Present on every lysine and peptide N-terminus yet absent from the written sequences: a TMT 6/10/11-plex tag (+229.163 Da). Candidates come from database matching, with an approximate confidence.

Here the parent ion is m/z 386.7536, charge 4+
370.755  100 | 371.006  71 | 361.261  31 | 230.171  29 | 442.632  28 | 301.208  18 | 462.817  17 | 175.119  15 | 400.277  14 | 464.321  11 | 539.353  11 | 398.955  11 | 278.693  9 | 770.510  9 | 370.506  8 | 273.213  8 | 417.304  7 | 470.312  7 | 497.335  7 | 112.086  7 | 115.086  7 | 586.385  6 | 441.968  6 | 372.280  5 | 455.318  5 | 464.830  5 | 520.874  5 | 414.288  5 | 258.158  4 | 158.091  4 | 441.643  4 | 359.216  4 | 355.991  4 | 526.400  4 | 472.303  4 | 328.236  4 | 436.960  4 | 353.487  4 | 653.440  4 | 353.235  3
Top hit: AVRPKVLM[+15.9949]R, probability 98%
PTMs: oxidation on M8
Calculated monoisotopic mass: 1542.9798 Da
Explained intensity: 61%
Order taken from the database: P4-M8
Peaks accounted for:
370.755  100 prec-CH4SO^4 | 371.006  71 prec-CH4SO^4+i | 361.261  31 ? | 230.171  29 intact tag | 442.632  28 ? | 301.208  18 b1 | 462.817  17 ? | 175.119  15 y1 | 400.277  14 b2 | 464.321  11 ? | 539.353  11 b3-NH3 | 398.955  11 ? | 278.693  9 b3^2 | 770.510  9 ? | 370.506  8 ? | 273.213  8 a1 | 417.304  7 ? | 470.312  7 y4-CH4SO | 497.335  7 b5-NH3^2 | 112.086  7 immonium R-NH3 | 115.086  7 ? | 586.385  6 ? | 441.968  6 ? | 372.280  5 a2 | 455.318  5 ? | 464.830  5 ? | 520.874  5 ? | 414.288  5 ? | 258.158  4 y2-CH4SO | 158.091  4 y1-NH3 | 441.643  4 ? | 359.216  4 ? | 355.991  4 ? | 526.400  4 ? | 472.303  4 ? | 328.236  4 ? | 436.960  4 ? | 353.487  4 ? | 653.440  4 ? | 353.235  3 ?

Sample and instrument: The study covers Homo sapiens and Rattus norvegicus. Enzymatic digestion was performed using Arg-C. Fragmentation was carried out by HCD, with Orbitrap Fusion Lumos as the instrument.